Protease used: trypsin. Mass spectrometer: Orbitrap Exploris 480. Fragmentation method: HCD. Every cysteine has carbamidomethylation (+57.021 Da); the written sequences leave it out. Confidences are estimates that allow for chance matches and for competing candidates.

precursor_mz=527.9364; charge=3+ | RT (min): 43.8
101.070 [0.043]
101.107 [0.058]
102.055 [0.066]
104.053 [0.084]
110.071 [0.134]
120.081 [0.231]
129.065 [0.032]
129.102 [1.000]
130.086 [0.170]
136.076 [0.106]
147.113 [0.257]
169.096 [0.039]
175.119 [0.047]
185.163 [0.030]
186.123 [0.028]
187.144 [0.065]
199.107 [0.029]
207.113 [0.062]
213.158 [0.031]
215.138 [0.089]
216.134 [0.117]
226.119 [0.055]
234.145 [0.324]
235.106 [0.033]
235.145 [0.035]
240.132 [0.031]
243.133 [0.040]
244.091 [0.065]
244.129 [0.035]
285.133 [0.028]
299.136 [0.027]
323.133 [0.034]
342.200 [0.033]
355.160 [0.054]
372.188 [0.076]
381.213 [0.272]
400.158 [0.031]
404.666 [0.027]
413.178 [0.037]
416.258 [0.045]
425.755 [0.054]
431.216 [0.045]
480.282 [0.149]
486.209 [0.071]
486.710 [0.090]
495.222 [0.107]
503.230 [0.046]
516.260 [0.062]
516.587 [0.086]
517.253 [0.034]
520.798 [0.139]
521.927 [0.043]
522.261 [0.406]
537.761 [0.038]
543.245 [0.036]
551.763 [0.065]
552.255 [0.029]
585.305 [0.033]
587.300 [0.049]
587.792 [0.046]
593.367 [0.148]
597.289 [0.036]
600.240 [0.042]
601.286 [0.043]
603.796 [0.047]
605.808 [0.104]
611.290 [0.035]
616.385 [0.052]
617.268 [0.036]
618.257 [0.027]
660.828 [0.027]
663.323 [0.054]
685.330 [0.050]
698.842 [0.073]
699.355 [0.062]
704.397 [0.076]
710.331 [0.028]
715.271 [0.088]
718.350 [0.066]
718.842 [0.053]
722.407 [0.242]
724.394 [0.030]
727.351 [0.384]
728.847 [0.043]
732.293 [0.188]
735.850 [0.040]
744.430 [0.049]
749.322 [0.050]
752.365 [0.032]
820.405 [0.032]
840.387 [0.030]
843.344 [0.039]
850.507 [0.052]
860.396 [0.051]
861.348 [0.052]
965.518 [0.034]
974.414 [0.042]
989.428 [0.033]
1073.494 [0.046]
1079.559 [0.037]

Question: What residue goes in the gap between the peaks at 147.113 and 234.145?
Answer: The residue mass of serine (S) is 87.032, which matches the gap of 87.032.

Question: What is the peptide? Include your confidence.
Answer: KGADMNDKEIVFSK
Assignment confidence: secure

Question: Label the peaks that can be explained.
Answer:
129.102  y1-H2O
522.261  parent-NH3 3+
727.351  y13 2+
234.145  y2
381.213  y3
147.113  y1
722.407  y6
120.081  b3-H2O 2+
732.293  b7
130.086  y1-NH3
480.282  y4
593.367  y5
216.134  y2-H2O
495.222  b9 2+
605.808  y10 2+
486.710  b9-NH3 2+
215.138  internal EI-CO
715.271  b7-NH3
104.053  M immonium
704.397  y6-H2O
372.188  b4
698.842  y12 2+
486.209  b5-NH3
102.055  E immonium
718.350  b13 2+
551.763  b10 2+
244.091  internal GAD
207.113  internal FS-CO
101.107  a1
663.323  y11 2+
425.755  y7 2+
355.160  b4-NH3
718.842  y13-NH3 2+
850.507  y7
860.396  b8
503.230  b5
521.927  parent-H2O 3+
101.070  internal GA-CO
600.240  b6-NH3
243.133  internal EI
169.096  b2-NH3
1079.559  y9
543.245  b10-NH3 2+
617.268  b6
597.289  y10-NH3 2+
244.129  internal DK
965.518  y8
235.106  internal FS
989.428  b9
342.200  internal EIV
129.065  internal GA
213.158  internal IV
240.132  b3-NH3
185.163  internal IV-CO
186.123  b2

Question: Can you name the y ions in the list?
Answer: y1, y2, y3, y4, y5, y6, y7, y8, y9, y10, y11, y12 and y13.